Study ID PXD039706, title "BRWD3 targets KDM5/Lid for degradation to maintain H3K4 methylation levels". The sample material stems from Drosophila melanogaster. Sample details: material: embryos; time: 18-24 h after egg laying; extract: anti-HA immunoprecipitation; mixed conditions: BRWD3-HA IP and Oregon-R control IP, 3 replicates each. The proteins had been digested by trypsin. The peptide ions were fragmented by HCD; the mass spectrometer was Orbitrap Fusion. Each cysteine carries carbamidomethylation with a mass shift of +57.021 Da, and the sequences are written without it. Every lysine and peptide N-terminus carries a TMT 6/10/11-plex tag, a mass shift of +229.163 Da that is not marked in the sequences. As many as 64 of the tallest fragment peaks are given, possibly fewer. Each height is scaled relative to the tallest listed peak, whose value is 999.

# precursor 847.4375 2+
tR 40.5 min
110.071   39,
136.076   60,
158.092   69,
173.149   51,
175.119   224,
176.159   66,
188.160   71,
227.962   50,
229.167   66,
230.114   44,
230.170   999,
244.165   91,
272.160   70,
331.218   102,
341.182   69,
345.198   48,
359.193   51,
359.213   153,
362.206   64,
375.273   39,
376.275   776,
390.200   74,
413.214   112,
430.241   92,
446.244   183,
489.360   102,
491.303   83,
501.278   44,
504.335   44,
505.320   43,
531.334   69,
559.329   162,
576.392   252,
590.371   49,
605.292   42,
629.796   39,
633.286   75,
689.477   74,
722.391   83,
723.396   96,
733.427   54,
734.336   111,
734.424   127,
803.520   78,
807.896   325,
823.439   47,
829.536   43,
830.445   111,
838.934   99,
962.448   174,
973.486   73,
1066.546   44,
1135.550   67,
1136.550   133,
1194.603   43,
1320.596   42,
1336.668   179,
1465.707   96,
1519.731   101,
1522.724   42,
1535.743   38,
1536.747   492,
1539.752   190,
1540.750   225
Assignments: y(1)+ +R = 175.119; y(4)+ +PSA = 430.241; y(5)+ +A = 501.278; y(10)+ = 1135.550; b(1)+ +E = 359.213; b(2)+ +S = 446.244; b(3)+ +I = 559.329; b(4)+ +Y = 722.391; b(5)+ +T = 823.439; y(1)-NH3+ = 158.092; y(4)-NH3+ = 413.214; a(1)+ = 331.218; a(3)+ = 531.334; immonium Y = 136.076; cleaved tag = 230.170
Match: ESIYTQNQAPSAR
Posterior probability: 99%
Close rivals: none in contention
PTMs: only the fixed ones
Molecular formula: C69[13C]4H117N20[15N]O25
Mass error: -1.7 ppm
Matched intensity: 31%
Cleavages seen: 8 of 12
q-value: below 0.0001
Order not shown by the fragments: Q6-Q8, P10-A12